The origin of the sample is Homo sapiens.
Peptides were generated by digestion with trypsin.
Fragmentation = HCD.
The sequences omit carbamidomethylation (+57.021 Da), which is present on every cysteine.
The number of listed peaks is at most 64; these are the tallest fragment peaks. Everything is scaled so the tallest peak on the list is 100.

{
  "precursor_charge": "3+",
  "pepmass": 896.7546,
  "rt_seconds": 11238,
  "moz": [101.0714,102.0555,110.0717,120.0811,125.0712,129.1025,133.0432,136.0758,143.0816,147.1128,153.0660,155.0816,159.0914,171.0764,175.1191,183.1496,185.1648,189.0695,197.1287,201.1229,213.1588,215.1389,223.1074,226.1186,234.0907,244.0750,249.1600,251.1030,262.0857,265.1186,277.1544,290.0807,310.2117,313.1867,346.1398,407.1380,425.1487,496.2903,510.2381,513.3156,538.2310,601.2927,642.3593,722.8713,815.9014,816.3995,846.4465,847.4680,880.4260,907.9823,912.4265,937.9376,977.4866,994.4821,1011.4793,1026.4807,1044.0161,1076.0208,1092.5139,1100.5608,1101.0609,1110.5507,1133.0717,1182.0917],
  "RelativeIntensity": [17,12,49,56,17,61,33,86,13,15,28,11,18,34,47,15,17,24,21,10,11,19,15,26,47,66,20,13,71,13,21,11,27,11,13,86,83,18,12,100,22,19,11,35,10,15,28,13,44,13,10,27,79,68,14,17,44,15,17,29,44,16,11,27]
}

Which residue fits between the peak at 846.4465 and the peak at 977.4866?
Peak-to-peak difference 131.0401; matches methionine (M), residue mass 131.0405.

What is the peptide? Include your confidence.
CTYLVLDEADRM(+15.99)LDMGFEPQIR (prob. 99%)

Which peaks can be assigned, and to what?
y4 = 513.3156; Imm-Y = 136.0758; b3-18 = 407.1380; b3 = 425.1487; y8 = 977.4866; b2 = 262.0857; y17-64^2+ = 994.4821; b2-18 = 244.0750; Imm-F = 120.0811; y1 = 175.1191; a2 = 234.0907; y18-64^2+ = 1044.0161; y15-64^2+ = 880.4260; a1 = 133.0432; y7 = 846.4465; int(PQ) = 226.1186; int(MG) = 189.0695; b4 = 538.2310; int(YL) = 277.1544; int(YL-28) = 249.1600; y4-17 = 496.2903; int(LV-28) = 185.1648; Imm-Q = 101.0714; y17^2+ = 1026.4807; y9 = 1092.5139; y18^2+ = 1076.0208; int(TY) = 265.1186; a4 = 510.2381; Imm-E = 102.0555; y5 = 642.3593; int(LV) = 213.1588; y15^2+ = 912.4265

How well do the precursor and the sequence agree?
Compared with the calculated m/z (896.7537), the error amounts to +1.0 ppm.

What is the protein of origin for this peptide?
Probable ATP-dependent RNA helicase DDX17 (DDX17, Q92841), residues 319 to 340.

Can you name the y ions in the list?
y1, y4, y5, y7, y8, y9, y15, y17 and y18.

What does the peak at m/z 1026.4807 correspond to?
The ion y17^2+ accounts for m/z 1026.4807: the last 17 residues (LDEADRMLDMGFEPQIR), charge 2+.